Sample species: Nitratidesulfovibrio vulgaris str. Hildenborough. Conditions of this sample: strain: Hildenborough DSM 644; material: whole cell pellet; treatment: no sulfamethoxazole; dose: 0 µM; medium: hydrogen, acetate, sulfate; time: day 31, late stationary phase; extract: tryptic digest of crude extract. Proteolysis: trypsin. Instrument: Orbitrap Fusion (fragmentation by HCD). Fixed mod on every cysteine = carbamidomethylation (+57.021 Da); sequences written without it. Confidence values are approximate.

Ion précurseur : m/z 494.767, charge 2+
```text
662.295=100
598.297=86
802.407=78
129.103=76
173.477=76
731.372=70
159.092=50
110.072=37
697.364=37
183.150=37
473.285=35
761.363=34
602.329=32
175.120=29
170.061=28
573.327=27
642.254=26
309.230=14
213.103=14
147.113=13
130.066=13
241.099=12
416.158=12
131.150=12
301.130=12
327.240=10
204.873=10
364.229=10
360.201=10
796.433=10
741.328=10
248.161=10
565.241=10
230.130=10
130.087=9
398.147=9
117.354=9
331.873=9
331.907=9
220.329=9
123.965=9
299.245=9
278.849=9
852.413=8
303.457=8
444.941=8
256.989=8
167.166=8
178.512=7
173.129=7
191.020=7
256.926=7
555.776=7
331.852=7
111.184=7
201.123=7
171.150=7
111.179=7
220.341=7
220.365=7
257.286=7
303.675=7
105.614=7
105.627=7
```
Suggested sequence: KVVPAGM[+15.9949]DR
Reliability: confident, 99%
Modifications: oxidation on M7
Formula: C41H73N13O13S
Calculated monoisotopic mass: 987.5172 Da
Explained intensity: 26%
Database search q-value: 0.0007
Observed mass: 987.519 Da
Order not shown by the fragments: K1-V2, A5-D8
What each peak is:
y1: 175.12
y5: 565.24
y6: 662.30
y7: 761.36
b3: 327.24
y6-CH4SO: 598.30
y7-CH4SO: 697.36
y8-CH4SO: 796.43
b3-H2O: 309.23
a3: 299.25
Looks chimeric with: HYDPEVTK (2+, m/z 494.74): y1 147.11, y2 248.16, b2 301.13, b3 416.16, y5 573.33, b5 642.25, b6 741.33